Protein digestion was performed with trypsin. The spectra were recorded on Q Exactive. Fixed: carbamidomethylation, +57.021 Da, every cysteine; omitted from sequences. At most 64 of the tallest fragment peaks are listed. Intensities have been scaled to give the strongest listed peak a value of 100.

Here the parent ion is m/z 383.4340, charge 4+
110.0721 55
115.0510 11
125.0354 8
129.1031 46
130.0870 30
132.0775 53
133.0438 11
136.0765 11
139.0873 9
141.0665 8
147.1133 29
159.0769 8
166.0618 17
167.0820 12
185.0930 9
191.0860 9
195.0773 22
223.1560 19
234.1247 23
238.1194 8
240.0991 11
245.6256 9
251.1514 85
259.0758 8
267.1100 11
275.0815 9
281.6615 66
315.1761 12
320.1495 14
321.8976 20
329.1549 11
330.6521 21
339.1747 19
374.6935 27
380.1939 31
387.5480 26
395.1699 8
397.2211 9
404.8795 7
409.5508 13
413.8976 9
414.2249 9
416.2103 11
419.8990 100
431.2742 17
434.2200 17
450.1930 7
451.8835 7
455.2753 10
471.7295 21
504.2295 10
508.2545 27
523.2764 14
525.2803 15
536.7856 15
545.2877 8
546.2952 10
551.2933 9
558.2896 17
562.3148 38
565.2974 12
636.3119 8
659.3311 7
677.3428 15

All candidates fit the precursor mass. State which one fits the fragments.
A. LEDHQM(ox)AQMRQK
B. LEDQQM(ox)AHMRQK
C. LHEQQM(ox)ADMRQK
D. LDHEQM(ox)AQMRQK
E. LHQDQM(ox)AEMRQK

C, namely LHEQQM(ox)ADMRQK.

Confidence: 99%
Peak identities: {"110.0721": "imm. H", "129.1031": "y1-H2O", "130.0870": "y1-NH3", "147.1133": "y1", "223.1560": "a2", "245.6256": "b4-H2O²⁺", "251.1514": "b2", "267.1100": "int HE", "281.6615": "y4²⁺", "339.1747": "y5²⁺", "374.6935": "y6²⁺", "380.1939": "b3", "395.1699": "int HEQ", "416.2103": "int MRQ", "431.2742": "y3", "508.2545": "b4", "545.2877": "y4-NH3", "562.3148": "y4", "636.3119": "b5", "659.3311": "y5-H2O", "677.3428": "y5"}